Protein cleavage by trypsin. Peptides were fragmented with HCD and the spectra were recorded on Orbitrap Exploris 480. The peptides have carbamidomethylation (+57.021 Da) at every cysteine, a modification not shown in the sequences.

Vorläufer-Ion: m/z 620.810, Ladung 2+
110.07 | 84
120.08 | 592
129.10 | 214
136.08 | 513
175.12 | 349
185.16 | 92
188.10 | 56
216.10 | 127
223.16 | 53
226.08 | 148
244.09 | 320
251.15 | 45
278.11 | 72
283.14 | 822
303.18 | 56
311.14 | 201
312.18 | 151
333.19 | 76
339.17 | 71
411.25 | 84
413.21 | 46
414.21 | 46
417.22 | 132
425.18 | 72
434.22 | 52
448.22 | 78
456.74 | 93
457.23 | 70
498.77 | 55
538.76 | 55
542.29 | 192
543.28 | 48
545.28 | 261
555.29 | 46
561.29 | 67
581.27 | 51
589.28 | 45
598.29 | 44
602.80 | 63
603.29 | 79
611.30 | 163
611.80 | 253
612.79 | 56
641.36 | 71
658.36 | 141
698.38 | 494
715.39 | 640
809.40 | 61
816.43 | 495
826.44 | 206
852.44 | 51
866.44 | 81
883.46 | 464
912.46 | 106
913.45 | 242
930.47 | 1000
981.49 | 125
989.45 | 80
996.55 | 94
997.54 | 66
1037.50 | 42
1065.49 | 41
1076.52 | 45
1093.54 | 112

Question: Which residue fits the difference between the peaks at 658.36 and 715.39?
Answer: Between the peaks lies a gap of 57.03, matching glycine (G), for which the residue mass is 57.02.

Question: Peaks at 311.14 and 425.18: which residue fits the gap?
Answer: The difference is 114.04, which corresponds to asparagine (N), residue mass 114.04.

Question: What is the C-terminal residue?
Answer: It is arginine (R).

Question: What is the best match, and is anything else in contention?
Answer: FYNTGLQNQR - 99%

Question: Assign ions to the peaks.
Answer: 120.08 -> F immonium, 136.08 -> Y immonium, 175.12 -> y1, 188.10 -> NT-CO internal, 216.10 -> NT internal, 278.11 -> YN internal, 283.14 -> a2, 303.18 -> y2, 311.14 -> b2, 413.21 -> GLQN internal, 417.22 -> y3, 425.18 -> b3, 456.74 -> y8-H2O++, 457.23 -> y8-NH3++, 538.76 -> y9-NH3++, 545.28 -> y4, 611.80 -> p-H2O++, 658.36 -> y5, 715.39 -> y6, 816.43 -> y7, 912.46 -> y8-H2O, 913.45 -> y8-NH3, 930.47 -> y8, 1076.52 -> y9-NH3, 1093.54 -> y9

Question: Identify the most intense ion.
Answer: That peak, m/z 930.47, is y8: the last 8 residues (NTGLQNQR), charge 1+.

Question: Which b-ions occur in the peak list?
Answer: b2 and b3.